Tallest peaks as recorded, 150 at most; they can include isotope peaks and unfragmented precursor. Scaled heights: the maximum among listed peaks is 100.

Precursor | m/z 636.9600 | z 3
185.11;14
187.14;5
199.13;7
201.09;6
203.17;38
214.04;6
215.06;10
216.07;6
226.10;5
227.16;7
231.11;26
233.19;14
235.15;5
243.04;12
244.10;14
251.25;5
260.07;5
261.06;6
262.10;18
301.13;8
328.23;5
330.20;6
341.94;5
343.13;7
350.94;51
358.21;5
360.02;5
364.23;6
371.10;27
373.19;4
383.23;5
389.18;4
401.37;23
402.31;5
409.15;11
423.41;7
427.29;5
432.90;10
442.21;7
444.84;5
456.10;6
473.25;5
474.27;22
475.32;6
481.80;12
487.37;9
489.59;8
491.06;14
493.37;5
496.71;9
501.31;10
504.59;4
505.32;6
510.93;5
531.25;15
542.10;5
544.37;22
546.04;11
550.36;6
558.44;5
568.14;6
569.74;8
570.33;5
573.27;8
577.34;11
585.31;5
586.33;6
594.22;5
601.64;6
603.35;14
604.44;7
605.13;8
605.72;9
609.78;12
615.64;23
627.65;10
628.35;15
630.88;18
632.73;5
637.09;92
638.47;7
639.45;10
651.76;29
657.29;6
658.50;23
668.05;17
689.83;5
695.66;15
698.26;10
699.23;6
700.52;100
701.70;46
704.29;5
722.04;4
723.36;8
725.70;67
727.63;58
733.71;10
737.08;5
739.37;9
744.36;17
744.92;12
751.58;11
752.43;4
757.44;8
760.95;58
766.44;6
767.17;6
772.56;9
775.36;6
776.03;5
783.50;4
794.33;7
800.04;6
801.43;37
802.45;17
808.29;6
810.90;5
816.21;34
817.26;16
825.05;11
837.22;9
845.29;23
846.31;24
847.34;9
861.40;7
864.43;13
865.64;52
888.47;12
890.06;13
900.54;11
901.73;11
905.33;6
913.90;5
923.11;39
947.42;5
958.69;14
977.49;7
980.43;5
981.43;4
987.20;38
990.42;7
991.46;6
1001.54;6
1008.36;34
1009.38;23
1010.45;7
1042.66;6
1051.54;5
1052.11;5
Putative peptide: EMQADDELLHPVGPDDK
Est. probability: 99%
Modified residues: none | Formula: C80H125N21O31S | Precursor mass error: +0.6 ppm | Matched intensity: 19% | Cleavages seen: 11 of 16 | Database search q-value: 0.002 | Protein match: Serine/threonine-protein kinase RIO2 (Riok2, Q9CQS5) | Residues: 308-324 | Neutral mass: 1907.858 Da
Annotated peaks: 233.19: a2, 243.04: b2-H2O, 261.06: b2, 262.10: y2, 371.10: b3-H2O, 389.18: b3, 432.90: y8++, 474.27: y4, 475.32: y4 13C, 531.25: y5, 546.04: y10++, 668.05: y12++, 725.70: y13++, 727.63: y7, 760.95: y14++, 825.05: y15++, 864.43: y8, 977.49: y9

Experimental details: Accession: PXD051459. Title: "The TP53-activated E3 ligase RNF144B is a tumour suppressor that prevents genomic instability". Sampled organism(s): Mus musculus. The sample: material: oncogene-expressing (E1A, HRas G12V) mouse embryonic fibroblasts; genotype: Rnf144b knockdown (shRNA); medium: DMEM with 10% FBS. The protease here was trypsin. Instrument: Orbitrap Eclipse (fragmentation by HCD). Fragments were measured at unit resolution, so match them within 0.5 m/z.